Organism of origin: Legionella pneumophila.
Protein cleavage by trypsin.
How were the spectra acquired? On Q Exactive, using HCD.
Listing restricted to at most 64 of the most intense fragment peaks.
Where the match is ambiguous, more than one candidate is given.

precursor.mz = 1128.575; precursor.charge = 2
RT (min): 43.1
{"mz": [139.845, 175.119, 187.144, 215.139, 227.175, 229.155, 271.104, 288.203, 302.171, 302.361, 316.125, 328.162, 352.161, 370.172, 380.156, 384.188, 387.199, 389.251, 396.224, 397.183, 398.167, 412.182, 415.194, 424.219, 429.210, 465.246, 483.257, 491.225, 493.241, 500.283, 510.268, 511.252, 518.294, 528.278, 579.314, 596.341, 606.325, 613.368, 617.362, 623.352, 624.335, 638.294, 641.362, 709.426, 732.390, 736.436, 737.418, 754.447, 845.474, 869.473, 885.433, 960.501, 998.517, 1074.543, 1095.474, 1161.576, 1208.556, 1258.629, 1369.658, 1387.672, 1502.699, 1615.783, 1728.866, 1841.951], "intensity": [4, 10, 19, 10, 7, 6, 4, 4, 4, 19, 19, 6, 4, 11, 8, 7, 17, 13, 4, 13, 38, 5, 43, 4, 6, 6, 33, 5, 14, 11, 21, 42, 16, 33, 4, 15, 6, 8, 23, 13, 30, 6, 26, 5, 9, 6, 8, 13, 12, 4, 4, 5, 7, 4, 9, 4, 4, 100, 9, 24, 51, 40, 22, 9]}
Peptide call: SGGNVLLLDEPSNDLDVETLR
Probability: 99%
Mods: none
Elemental formula: C95H158N26O37
Monoisotopic mass: 2255.1281 Da
Bond coverage: 17 of 20
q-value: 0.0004
Source protein: Energy-dependent translational throttle protein EttA (ettA, A0A378K2R6)
Stretches of unproven order: S1-N4
Peak identities:
y(11): 1258.629
y(13): 1502.699
b(5): 415.194
b(6)-17: 511.252
y(14): 1615.783
b(5)-17: 398.167
b(6): 528.278
b(7)-17: 624.335
b(7): 641.362
y(12): 1387.672
y(5): 617.362
y(15): 1728.866
b(6)-18: 510.268
internal TL-28: 187.144
b(4): 316.125
a(5): 387.199
y(4): 518.294
b(5)-18: 397.183
y(3): 389.251
b(7)-18: 623.352
b(8): 754.447
y(7): 845.474
y(4)-18: 500.283
y(1): 175.119
internal TL: 215.139
y(6): 732.390
y(12)-18: 1369.658
y(16): 1841.951
b(8)-17: 737.418
a(7): 613.368
b(10): 998.517
internal LL: 227.175
b(8)-18: 736.436
internal GGNV: 328.162
y(8): 960.501
b(9): 869.473
y(2): 288.203
y(10): 1161.576
y(9): 1074.543